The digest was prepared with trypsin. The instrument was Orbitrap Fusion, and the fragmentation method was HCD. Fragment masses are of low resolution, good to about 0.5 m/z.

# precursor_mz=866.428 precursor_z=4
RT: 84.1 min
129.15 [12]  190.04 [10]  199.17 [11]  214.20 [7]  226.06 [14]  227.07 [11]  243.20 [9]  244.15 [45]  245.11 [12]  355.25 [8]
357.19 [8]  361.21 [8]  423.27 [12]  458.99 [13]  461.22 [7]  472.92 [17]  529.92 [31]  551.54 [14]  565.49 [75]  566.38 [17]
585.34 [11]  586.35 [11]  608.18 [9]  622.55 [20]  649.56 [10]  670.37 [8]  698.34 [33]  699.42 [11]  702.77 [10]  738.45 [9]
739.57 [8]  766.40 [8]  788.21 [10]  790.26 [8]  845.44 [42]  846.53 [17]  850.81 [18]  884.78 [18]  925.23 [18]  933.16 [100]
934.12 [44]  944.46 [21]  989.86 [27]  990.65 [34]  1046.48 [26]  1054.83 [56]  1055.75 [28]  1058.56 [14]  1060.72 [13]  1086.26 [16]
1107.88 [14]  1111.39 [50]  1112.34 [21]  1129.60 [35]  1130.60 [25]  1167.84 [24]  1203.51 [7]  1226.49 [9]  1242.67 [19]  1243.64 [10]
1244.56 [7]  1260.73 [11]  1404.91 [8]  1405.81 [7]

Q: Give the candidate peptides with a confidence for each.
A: {"NHM(+15.99)WIFVNALIENPTFDSQTKENMTLQPK": "99%"}

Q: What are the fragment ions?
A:
933.16,y16^2+
565.49,b9^2+
1054.83,y18^2+
1111.39,y19^2+
244.15,y2
845.44,b6
1129.60,b9
698.34,b5
529.92,b8^2+
1130.60,b9 iso1
1167.84,y20^2+
944.46,b7
1242.67,b10
884.78,y15^2+
846.53,b6 iso1
472.92,b7^2+
1058.56,b8
423.27,b6^2+
129.15,y1-H2O
585.34,b4
586.35,y5
1243.64,b10 iso1
243.20,y4^2+
670.37,a5
355.25,y3-NH3
1203.51,y21^2+

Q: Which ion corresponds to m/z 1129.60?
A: m/z 1129.60 corresponds to b9, i.e. the first 9 residues (NHMWIFVNA), charge 1+.

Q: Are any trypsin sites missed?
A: Cleavage did not occur after K21; the total is 1.

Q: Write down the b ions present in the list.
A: b4, b5, b6, b7, b8, b9 and b10.

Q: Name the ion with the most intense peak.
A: What appears at m/z 933.16 is y16^2+, namely the last 16 residues (PTFDSQTKENMTLQPK), charge 2+.